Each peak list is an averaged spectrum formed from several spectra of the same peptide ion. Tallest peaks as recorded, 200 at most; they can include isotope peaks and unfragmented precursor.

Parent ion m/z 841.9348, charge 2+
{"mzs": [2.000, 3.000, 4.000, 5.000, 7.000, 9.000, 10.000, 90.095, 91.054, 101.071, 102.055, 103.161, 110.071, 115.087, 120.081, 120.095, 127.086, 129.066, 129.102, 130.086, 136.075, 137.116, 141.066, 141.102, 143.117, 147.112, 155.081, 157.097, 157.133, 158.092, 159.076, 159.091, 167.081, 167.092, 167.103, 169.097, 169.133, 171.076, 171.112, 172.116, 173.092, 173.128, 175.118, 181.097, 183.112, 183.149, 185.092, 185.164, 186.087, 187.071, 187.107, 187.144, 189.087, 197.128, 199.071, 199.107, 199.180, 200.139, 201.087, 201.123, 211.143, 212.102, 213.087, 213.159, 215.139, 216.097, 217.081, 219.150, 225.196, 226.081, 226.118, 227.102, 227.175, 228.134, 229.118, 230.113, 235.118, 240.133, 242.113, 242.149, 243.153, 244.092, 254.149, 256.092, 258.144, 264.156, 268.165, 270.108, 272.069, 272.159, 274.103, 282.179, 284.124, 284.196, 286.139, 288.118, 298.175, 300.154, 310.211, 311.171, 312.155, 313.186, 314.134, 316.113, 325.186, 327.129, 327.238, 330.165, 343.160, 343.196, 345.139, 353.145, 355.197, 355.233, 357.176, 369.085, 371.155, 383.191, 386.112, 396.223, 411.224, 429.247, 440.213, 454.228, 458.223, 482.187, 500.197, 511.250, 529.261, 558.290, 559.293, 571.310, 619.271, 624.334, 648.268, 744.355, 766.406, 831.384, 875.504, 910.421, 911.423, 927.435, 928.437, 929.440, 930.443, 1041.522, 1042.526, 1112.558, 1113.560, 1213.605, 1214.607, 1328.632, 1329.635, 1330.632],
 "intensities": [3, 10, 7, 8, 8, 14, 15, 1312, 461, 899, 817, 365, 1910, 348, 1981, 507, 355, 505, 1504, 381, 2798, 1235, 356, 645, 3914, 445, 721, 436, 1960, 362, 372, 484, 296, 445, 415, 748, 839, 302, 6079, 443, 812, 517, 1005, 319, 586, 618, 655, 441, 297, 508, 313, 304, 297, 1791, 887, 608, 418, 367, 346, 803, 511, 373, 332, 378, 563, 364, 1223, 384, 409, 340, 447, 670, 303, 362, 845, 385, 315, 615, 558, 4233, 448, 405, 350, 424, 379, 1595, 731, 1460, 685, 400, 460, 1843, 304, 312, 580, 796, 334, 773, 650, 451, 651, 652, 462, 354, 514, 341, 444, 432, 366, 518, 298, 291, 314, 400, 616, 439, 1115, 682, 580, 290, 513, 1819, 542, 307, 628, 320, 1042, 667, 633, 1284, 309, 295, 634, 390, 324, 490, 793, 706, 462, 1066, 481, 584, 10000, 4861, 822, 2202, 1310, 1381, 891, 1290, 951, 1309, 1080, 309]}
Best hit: GLAIDTALPSGEEFPR[Label:13C(6)15N(4)], probability 0.99
Modifications: a heavy SILAC label on R16 | Matched intensity: 58% | Cleavages seen: 12 of 15 | Source protein: Glucans biosynthesis protein G (mdoG, P33136)
Peak identities:
m/z 282.179: y2
m/z 429.247: y3
m/z 558.290: y4
m/z 744.355: y6
m/z 831.384: y7
m/z 928.437: y8
m/z 1041.522: y9
m/z 1112.558: y10
m/z 1213.605: y11
m/z 1328.632: y12
m/z 171.112: b2
m/z 242.149: b3
m/z 355.233: b4
m/z 571.310: b6
m/z 910.421: y8-H2O
m/z 624.334: b7-H2O
m/z 143.117: a2
m/z 327.238: a4
m/z 155.081: int. TA-H2O
m/z 157.097: int. PS-CO
m/z 159.076: int. GE-CO
m/z 167.081: int. PS-H2O
m/z 173.092: int. TA
m/z 183.149: int. LP-CO
m/z 185.092: int. PS
m/z 187.071: int. GE
m/z 189.087: int. DT-CO
m/z 199.071: int. DT-H2O
m/z 201.123: int. ID-CO
m/z 211.143: int. LP
m/z 217.081: int. DT
m/z 229.118: int. ID
m/z 242.113: int. PSG
m/z 256.092: int. SGE-H2O
m/z 270.108: int. DTA-H2O
m/z 274.103: int. SGE
m/z 288.118: int. DTA
m/z 298.175: int. LPS
m/z 300.154: int. AID
m/z 312.155: int. IDT-H2O
m/z 316.113: int. GEE
m/z 330.165: int. IDT
m/z 355.197: int. LPSG
m/z 371.155: int. PSGE
m/z 500.197: int. PSGEE
m/z 102.055: immonium E
m/z 120.081: immonium F
m/z 172.116: b2 13C
m/z 243.153: b3 13C
m/z 559.293: y4 13C
m/z 911.423: y8-H2O 13C
m/z 929.440: y8 13C
m/z 930.443: y8 13C2
m/z 1042.526: y9 13C
m/z 1113.560: y10 13C
m/z 1214.607: y11 13C
m/z 1329.635: y12 13C
m/z 1330.632: y12 13C2

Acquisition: Source organism: Escherichia coli. The fragments were produced by HCD.